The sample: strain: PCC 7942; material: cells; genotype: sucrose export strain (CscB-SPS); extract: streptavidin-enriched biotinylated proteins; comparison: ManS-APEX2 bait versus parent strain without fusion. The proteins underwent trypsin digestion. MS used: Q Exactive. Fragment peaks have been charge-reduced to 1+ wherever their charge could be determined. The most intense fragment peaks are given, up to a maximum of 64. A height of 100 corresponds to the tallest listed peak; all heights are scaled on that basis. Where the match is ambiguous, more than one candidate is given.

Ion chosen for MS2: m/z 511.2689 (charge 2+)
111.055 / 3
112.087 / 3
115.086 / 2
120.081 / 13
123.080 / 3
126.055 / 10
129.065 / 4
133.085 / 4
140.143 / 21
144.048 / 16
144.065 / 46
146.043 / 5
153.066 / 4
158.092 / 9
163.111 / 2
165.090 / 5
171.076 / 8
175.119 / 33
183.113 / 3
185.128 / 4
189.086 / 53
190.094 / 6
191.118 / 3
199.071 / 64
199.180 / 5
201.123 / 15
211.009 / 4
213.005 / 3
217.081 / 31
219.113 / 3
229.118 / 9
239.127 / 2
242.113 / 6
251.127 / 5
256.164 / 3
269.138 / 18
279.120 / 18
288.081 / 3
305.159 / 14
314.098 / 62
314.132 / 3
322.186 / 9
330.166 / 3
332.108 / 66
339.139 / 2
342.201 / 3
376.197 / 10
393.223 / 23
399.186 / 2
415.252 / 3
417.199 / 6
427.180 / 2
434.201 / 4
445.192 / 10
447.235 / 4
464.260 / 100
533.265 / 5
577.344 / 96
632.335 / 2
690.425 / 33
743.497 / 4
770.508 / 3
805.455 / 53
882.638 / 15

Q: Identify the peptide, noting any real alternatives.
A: {"DTDLLAAFR": "very high"}

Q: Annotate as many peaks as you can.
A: 112.087: R-NH3 immonium, 120.081: F immonium, 158.092: y1-NH3, 175.119: y1, 185.128: int(LA), 189.086: a2, 191.118: int(AF-CO), 199.071: b2-H2O, 201.123: int(DL-CO), 217.081: b2, 219.113: int(AF), 229.118: int(DL), 256.164: int(LAA), 305.159: y2-NH3, 314.098: b3-H2O, 322.186: y2, 330.166: int(TDL), 332.108: b3, 342.201: int(DLL), 376.197: y3-NH3, 393.223: y3, 417.199: a4, 427.180: b4-H2O, 445.192: b4, 447.235: y4-NH3, 464.260: y4, 577.344: y5, 690.425: y6, 805.455: y7

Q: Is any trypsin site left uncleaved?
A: Missed sites: 0.

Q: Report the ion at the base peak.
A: Identity of m/z 464.260: y4 - the last 4 residues (AAFR), charge 1+.